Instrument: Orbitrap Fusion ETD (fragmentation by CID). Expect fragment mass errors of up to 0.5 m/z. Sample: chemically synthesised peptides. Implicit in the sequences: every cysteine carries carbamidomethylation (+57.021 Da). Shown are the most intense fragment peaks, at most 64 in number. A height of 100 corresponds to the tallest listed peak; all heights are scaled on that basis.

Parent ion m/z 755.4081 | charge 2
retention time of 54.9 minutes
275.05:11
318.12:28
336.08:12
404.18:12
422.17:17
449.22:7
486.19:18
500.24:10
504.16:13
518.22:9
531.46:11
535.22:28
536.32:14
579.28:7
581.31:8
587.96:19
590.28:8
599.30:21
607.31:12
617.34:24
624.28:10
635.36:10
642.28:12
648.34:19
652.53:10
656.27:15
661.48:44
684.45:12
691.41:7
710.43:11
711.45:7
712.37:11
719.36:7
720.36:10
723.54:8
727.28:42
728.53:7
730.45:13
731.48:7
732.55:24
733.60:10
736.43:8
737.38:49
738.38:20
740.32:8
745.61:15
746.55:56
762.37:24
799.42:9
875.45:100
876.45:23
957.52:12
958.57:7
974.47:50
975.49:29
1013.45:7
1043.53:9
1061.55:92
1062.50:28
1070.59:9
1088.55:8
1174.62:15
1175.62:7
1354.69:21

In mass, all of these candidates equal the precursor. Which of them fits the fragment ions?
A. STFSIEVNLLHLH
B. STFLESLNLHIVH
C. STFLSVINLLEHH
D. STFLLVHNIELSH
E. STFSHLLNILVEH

It's C: STFLSVINLLEHH.

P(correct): 99%
Peak assignments:
- 875.45: y7
- 1061.55: y9
- 746.55: parent-H2O²⁺
- 974.47: y8
- 661.48: y11²⁺
- 1062.50: y9 isotope
- 318.12: b3-H2O
- 535.22: y4
- 617.34: b6-H2O
- 762.37: y6
- 876.45: y7 isotope
- 1354.69: b12
- 587.96: y10²⁺
- 648.34: y5
- 422.17: y3
- 1174.62: y10
- 730.45: b7-H2O
- 957.52: b9-H2O or y8-NH3
- 607.31: a6
- 404.18: y3-H2O
- 336.08: b3
- 275.05: y2-H2O
- 531.46: y9²⁺
- 720.36: a7
- 635.36: b6
- 1043.53: y9-H2O
- 518.22: b5-H2O
- 1070.59: b10-H2O
- 1088.55: b10
- 731.48: b7-H2O isotope
- 1175.62: y10 isotope
- 449.22: b4